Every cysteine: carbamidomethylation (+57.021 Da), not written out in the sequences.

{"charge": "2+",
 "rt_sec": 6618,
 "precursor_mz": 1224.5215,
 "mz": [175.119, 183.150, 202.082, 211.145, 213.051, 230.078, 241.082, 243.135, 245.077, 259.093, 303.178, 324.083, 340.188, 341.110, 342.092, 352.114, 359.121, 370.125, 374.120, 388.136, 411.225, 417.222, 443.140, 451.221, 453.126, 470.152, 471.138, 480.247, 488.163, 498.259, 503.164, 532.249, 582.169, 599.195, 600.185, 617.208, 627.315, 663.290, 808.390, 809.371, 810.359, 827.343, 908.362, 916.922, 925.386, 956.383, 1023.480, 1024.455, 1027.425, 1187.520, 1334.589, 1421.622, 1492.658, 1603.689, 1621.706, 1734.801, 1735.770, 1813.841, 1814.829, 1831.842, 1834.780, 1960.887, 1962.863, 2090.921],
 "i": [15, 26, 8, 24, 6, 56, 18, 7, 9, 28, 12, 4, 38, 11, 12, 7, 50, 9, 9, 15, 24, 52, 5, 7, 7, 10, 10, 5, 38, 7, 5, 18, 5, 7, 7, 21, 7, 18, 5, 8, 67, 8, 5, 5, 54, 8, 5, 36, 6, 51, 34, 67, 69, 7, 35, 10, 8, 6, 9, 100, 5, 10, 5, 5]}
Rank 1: NDEEEPLEASFYVDFMN(deam)NQR
Posterior probability: 0.98
Modified residues: deamidation on N17
Elemental formula: C105H150N26O40S
Calculated mass: 2447.0223 Da
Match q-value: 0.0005
Neutral mass: 2447.028 Da
Fragment annotation: 175.119 -> y1, 303.178 -> y2, 417.222 -> y3, 532.249 -> y4, 663.290 -> y5, 810.359 -> y6, 925.386 -> y7, 1024.455 -> y8, 1187.520 -> y9, 1334.589 -> y10, 1421.622 -> y11, 1492.658 -> y12, 1621.706 -> y13, 1831.842 -> y15, 1960.887 -> y16, 230.078 -> b2, 359.121 -> b3, 488.163 -> b4, 617.208 -> b5, 827.343 -> b7, 956.383 -> b8, 1027.425 -> b9, 908.362 -> y7-NH3, 1603.689 -> y13-H2O, 1813.841 -> y15-H2O, 213.051 -> b2-NH3, 341.110 -> b3-H2O, 342.092 -> b3-NH3, 470.152 -> b4-H2O, 471.138 -> b4-NH3, 599.195 -> b5-H2O, 600.185 -> b5-NH3, 202.082 -> a2, 183.150 -> PL-CO internal, 211.145 -> PL internal, 241.082 -> EE-H2O internal, 243.135 -> LE internal, 245.077 -> DE internal, 259.093 -> EE internal, 340.188 -> EPL internal, 370.125 -> EEE-H2O internal, 374.120 -> DEE internal, 388.136 -> EEE internal, 411.225 -> PLEA internal, 498.259 -> PLEAS internal, 503.164 -> DEEE internal

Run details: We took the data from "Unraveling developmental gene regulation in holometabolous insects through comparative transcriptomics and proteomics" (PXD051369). Species: Bombyx mori. The sample: material: whole animal; time: egg, freshly laid (white); stage: egg. Enzymatic digestion was performed using trypsin. Peptides were fragmented with HCD and the spectra were recorded on Orbitrap Exploris 480.